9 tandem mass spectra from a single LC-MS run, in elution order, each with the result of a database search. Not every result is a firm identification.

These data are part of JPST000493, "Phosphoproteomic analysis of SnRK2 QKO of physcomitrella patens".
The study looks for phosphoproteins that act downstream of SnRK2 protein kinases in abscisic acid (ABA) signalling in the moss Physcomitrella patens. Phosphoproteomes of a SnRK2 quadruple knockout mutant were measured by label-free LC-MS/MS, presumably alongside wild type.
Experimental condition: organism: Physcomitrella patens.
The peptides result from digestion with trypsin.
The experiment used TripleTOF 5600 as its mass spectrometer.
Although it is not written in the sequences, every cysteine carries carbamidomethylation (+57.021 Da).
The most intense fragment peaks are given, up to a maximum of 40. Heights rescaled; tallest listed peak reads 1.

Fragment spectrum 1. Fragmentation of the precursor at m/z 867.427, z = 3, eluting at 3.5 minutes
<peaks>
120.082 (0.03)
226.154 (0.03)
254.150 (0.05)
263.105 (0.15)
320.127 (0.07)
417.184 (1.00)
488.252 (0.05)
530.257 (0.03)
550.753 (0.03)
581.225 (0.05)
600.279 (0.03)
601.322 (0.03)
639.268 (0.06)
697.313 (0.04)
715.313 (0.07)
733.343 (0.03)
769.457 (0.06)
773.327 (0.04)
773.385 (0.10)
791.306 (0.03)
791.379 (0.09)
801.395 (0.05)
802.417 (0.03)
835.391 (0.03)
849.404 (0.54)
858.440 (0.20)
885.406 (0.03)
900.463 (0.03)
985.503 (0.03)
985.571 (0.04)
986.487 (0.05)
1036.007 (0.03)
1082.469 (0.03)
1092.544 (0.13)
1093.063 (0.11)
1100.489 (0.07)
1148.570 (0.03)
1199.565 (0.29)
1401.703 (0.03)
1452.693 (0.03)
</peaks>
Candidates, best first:
1) VEVDHSFATNVPGVYAIGDVIPGPM(+15.99) | strong
Chemical formula: C117H178N28O37S; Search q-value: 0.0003; Observed mass: 2599.259 Da; Order taken from the database: V1-A8, T9-N10, P12-V14, A16-I17, G18-D19, P24-M25
Identified fragments:
  263.105 y2
  320.127 y3
  417.184 y4
  530.257 y5
  801.395 y8
  985.503 y10
  1148.570 y11
  1401.703 y14
  885.406 b8
  1100.489 b10
  550.753 b10++
  1199.565 b11
  600.279 b11++
  1452.693 b14
  900.463 b17++
  986.487 b19++
  1036.007 b20++
  1092.544 b21++
  1082.469 b10-H2O
  835.391 b16-NH3++
  254.150 int VPG
  488.252 int PGVYA
  120.082 Imm-F

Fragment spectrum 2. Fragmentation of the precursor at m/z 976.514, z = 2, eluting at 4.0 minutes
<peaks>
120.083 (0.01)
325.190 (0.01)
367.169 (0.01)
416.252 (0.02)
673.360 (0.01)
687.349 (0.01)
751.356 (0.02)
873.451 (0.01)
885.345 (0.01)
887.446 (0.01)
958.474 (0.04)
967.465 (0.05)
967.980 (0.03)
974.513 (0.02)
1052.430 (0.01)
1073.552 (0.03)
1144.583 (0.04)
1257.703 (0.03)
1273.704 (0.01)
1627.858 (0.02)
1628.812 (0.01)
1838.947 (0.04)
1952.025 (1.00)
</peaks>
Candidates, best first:
1) IPNGPSELAVTEAAWGLAR | strong
Chemical formula: C87H138N24O27; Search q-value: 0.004; Observed mass: 1951.013 Da; Order taken from the database: P2-N3, G4-E7, L8-V10, T11-R19
Identified fragments:
  974.513 y9
  1257.703 y12
  1627.858 y16
  1838.947 y18
  325.190 b3
  1952.025 precursor

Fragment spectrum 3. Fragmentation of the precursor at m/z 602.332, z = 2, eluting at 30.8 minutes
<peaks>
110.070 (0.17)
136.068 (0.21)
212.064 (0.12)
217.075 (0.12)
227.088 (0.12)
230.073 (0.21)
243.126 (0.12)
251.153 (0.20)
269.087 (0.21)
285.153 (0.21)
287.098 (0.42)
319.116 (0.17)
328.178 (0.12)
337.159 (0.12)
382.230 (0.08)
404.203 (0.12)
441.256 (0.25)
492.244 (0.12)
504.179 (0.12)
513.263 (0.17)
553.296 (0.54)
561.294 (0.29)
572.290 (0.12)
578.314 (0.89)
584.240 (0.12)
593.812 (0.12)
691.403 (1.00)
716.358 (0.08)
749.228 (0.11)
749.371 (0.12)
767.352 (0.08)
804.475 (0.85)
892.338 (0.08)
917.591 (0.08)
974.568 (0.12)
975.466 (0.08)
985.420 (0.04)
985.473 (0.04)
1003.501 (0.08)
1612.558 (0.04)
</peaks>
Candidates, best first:
1) DNGLLLHIH(+15.99)R | moderate
Observed mass: 1202.649 Da
Identified fragments:
  328.178 y2
  441.256 y3
  578.314 y4
  691.403 y5
  804.475 y6
  230.073 b2
  287.098 b3
  513.263 b5
  561.294 y4-NH3
  212.064 b2-H2O
  269.087 b3-H2O
  593.812 precursor-NH3++
  285.153 int NGL
  404.203 int HIH(+15.99)
  110.070 Imm-H

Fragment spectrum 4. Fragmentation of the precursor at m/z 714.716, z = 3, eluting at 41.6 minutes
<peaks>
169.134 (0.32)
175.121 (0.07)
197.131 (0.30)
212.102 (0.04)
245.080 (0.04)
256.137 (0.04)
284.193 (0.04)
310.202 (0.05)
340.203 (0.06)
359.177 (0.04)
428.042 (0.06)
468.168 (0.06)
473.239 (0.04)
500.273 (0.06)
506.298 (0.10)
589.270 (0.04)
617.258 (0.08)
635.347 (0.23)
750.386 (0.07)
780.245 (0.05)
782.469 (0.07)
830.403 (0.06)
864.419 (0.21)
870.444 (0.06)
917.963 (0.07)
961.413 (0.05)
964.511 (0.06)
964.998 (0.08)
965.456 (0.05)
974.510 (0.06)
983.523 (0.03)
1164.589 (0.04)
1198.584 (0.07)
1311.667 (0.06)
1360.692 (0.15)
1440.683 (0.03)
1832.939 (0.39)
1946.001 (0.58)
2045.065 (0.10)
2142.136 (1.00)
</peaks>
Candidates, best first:
1) PVISTQRPVSNVNDEFLAR | strong
Chemical formula: C93H152N28O30; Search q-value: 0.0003; Observed mass: 2141.126 Da; Order taken from the database: S4-R7, P8-V12, E15-A18
Identified fragments:
  175.121 y1
  635.347 y5
  750.386 y6
  864.419 y7
  1360.692 y12
  1832.939 y16
  1946.001 y17
  2045.065 y18
  197.131 b2
  473.239 y8-H2O++
  964.511 y17-H2O++
  964.998 y17-NH3++
  169.134 a2
  2142.136 precursor
  245.080 int DE

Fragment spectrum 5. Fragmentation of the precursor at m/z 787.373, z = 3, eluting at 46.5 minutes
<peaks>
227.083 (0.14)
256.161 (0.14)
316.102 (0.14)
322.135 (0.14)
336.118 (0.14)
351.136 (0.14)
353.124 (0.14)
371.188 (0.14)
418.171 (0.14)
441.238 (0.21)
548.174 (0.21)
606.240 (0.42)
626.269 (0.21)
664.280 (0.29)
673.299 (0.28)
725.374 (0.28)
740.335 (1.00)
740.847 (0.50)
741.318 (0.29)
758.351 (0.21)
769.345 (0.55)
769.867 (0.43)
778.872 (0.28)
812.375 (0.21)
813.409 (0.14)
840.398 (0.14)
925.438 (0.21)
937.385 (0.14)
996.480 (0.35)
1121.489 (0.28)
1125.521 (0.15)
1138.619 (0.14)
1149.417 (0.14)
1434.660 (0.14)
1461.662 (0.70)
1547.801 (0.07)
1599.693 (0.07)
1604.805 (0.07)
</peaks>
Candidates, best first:
1) LAPPVFGS(+79.97)SANLEALAMDFNSK isolated at M+1 | weak
2) LAPPVFGSS(+79.97)ANLEALAMDFNSK isolated at M+1 | weak
Observed mass: 2359.097 Da (M+1 peak)
Identified fragments under the best match:
  741.318 y6
  925.438 y8
  996.480 y9
  1125.521 y10
  1121.489 b11
  1434.660 b14

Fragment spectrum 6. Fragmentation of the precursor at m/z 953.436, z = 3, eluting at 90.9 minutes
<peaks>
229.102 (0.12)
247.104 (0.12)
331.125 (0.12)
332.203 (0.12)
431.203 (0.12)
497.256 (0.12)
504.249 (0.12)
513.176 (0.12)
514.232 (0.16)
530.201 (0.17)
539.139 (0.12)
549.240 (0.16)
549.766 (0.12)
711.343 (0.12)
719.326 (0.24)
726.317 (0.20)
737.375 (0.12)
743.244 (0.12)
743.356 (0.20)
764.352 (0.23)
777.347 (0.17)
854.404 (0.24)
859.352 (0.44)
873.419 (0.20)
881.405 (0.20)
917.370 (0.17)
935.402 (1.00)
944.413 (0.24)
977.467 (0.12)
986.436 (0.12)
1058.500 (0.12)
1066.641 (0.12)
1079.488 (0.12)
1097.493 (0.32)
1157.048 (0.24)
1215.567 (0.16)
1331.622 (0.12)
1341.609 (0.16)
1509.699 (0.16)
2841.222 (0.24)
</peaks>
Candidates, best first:
1) YRPSSQYNTPFWTTNQGSPVWNNN | strong
Chemical formula: C128H176N36O40; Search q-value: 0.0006; Observed mass: 2857.286 Da; Order taken from the database: Y1-S4, S5-T9, P10-F11, T13-Q16, G17-S18, P19-N22
Identified fragments:
  247.104 y2
  743.356 y6
  1331.622 y12
  504.249 b4
  1097.493 b9
  1341.609 b11
  764.352 b12++
  986.436 b16++
  1058.500 b18++
  530.201 y4-NH3
  726.317 y6-NH3
  1079.488 b9-H2O
  1509.699 b12-H2O
  977.467 b16-H2O++
  431.203 int PFW

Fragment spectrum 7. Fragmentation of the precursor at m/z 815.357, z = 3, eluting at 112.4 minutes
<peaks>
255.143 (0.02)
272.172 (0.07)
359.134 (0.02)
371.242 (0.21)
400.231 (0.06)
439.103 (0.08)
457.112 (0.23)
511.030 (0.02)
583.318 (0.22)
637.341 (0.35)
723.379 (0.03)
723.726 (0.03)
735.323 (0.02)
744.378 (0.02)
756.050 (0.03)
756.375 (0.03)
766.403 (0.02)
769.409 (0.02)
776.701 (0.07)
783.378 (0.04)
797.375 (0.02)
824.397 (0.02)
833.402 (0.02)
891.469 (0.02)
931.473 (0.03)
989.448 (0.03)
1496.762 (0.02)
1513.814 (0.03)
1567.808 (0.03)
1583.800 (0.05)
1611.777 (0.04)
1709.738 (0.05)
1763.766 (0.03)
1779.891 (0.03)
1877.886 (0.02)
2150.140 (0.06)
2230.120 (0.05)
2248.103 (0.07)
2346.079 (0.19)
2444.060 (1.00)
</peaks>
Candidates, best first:
1) VGSRPGT(+79.97)PGGVSS(+79.97)RPQT(+79.97)PDVPR | weak
2) VGSRPGT(+79.97)PGGVS(+79.97)SRPQT(+79.97)PDVPR | weak
Observed mass: 2443.049 Da
Identified fragments under the best match:
  272.172 y2
  371.242 y3
  583.318 y5
  989.448 y8
  1709.738 y15
  400.231 b4
  735.323 b7
  255.143 y2-NH3
  891.469 y8-H3PO4
  1611.777 y15-H3PO4
  637.341 b7-H3PO4
  1763.766 b17-H3PO4
  2444.060 precursor

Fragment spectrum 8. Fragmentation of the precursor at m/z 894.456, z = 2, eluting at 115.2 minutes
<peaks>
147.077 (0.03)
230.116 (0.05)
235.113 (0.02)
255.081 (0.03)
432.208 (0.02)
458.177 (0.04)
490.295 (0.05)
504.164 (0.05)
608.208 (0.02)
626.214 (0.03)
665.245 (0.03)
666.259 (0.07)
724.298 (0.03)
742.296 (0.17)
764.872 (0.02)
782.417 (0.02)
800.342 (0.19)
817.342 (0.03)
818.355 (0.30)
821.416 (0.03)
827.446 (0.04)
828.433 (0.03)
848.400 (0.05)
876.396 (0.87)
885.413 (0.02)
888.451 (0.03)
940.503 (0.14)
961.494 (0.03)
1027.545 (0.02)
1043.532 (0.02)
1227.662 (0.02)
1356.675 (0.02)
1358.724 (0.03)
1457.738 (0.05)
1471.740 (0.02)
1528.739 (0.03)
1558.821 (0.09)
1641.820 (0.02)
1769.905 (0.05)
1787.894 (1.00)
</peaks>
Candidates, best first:
1) KQEAEQLLSSLEDGLQ | strong
Chemical formula: C75H126N20O30; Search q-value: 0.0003; Observed mass: 1786.897 Da; Order taken from the database: K1-L7, S10-L11
Identified fragments:
  147.077 y1
  432.208 y4
  848.400 y8
  961.494 y9
  940.503 b8
  1027.545 b9
  1227.662 b11
  1356.675 b12
  1471.740 b13
  1528.739 b14
  764.872 b14++
  1641.820 b15
  821.416 b15++
  1787.894 precursor

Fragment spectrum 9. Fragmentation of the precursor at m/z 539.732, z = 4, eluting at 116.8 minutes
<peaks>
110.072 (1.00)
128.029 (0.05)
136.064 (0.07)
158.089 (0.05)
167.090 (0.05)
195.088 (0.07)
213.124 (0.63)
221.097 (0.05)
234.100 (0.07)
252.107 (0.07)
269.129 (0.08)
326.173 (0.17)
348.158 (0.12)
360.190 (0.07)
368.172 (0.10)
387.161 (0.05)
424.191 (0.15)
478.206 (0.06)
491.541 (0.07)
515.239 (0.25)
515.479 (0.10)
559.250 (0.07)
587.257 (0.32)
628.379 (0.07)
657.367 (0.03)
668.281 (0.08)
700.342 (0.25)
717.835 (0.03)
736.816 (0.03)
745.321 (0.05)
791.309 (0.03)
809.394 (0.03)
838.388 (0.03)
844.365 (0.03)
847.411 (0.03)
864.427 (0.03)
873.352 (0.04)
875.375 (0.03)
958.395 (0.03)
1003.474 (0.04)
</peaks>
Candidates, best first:
1) HGGTAYIHQDGS(+79.97)EHVMHLS | moderate
2) HGGTAYIHQDGSEHVMHLS(+79.97) | very weak
Observed mass: 2154.899 Da
Identified fragments under the best match:
  195.088 b2
  252.107 b3
  424.191 b5
  587.257 b6
  700.342 b7
  234.100 b3-H2O
  668.281 b13-H3PO4++
  736.816 b14-H3PO4++
  167.090 a2
  515.239 precursor-H3PO4++++
  368.172 int HVM
  110.072 Imm-H